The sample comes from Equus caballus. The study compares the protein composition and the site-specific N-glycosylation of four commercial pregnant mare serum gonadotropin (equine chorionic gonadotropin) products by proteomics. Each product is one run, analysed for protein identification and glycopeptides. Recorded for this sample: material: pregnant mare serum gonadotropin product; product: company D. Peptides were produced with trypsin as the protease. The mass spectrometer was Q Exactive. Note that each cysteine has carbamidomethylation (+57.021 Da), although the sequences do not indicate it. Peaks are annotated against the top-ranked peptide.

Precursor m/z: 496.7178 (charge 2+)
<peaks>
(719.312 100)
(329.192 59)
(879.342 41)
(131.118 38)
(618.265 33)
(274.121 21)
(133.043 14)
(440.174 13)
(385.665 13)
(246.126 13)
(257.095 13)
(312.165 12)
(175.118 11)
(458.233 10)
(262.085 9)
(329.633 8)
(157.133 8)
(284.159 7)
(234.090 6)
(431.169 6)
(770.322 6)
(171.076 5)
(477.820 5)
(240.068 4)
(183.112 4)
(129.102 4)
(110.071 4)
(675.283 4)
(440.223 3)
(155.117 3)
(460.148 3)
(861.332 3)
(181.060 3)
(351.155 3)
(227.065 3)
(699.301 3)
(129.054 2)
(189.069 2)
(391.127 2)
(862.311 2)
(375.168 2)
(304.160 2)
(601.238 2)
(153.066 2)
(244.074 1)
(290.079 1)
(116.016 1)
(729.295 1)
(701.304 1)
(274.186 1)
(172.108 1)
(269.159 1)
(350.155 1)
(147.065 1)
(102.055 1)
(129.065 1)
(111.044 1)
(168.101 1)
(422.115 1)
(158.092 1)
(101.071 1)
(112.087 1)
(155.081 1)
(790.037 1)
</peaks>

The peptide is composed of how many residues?
8 amino acid residues.

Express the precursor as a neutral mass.
Mass (neutral) 991.421 Da, computed as (m/z − 1.00728) × 2.

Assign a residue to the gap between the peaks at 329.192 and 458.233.
They sit 129.041 apart, and that matches glutamate (E) (residue mass 129.043).

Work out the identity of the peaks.
  175.118 y1+ +R
  329.192 y3+ +PG
  458.233 y4+ +E
  618.265 y5+ +C
  719.312 y6+ +T
  879.342 y7+ +C
  440.174 y7++
  274.121 b2+ +IC
  375.168 b3+ +T
  158.092 y1-NH3+
  312.165 y3-NH3+
  440.223 y4-H2O+
  601.238 y5-NH3+
  701.304 y6-H2O+
  351.155 y6-H2O++
  861.332 y7-H2O+
  862.311 y7-NH3+
  431.169 y7-H2O++
  246.126 a2+
  155.081 int PG
  234.090 int CT-CO
  244.074 int CT-H2O
  262.085 int CT
  290.079 int CE
  391.127 int TCE
  422.115 int CTC
  102.055 Imm-E
  112.087 Imm-R-NH3
  133.043 Imm-C(cam)

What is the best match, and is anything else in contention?
ICTCEPGR (very strong)

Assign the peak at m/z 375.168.
The signal at m/z 375.168 corresponds to b3+, namely the first 3 residues (ICT), charge 1+.

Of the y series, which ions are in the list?
y1, y3, y4, y5, y6 and y7.

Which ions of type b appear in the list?
b2 and b3.